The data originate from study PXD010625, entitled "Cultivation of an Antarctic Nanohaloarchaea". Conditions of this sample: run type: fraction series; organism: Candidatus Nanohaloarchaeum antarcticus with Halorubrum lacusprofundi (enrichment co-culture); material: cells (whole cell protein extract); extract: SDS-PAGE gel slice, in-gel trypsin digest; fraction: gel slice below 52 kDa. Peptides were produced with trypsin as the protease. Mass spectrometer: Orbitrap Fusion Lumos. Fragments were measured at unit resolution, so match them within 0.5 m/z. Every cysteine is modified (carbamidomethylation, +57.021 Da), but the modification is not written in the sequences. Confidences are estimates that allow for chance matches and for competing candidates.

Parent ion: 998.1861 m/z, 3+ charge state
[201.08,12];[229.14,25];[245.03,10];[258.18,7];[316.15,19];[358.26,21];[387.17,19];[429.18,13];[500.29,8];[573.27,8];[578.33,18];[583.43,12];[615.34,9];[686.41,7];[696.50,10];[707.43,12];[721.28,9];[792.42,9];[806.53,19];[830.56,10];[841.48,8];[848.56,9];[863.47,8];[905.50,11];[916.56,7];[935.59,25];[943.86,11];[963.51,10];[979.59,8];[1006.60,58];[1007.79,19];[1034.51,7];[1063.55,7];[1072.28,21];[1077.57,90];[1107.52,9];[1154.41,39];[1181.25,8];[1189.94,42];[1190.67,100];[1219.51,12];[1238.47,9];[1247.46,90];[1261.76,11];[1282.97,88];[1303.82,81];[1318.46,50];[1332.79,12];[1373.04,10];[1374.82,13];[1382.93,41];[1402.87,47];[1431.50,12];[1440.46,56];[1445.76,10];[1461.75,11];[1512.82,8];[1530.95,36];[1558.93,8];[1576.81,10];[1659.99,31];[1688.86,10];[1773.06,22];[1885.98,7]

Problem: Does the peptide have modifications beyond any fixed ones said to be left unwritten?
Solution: No reportable modification.

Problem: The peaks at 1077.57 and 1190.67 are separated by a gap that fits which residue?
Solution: The gap is 113.10, which matches leucine or isoleucine (L/I), residue mass 113.08.

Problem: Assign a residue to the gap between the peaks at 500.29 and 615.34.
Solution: Subtraction gives 115.05, which matches the residue mass of aspartate (D) (115.03).

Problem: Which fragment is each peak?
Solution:
201.08,a2
229.14,b2
258.18,y2-NH3
358.26,b3
429.18,b4
500.29,b5
578.33,y5
615.34,b6
686.41,b7
707.43,y6
806.53,y7
830.56,y15++
935.59,y8
1006.60,y9
1007.79,y9 isotope
1063.55,y19-H2O++
1077.57,y10
1107.52,b10
1154.41,y20++
1189.94,y21++
1190.67,y11
1247.46,y22++
1282.97,y23++
1303.82,y12
1318.46,y24++
1382.93,y25++
1402.87,y13
1431.50,y26-H2O++
1440.46,y26++
1530.95,y14
1659.99,y15
1773.06,y16
1885.98,y17

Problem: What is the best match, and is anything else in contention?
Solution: IDEAADAYEELLEKVILAAEVETAMKK
Estimated confidence: very strong, 99%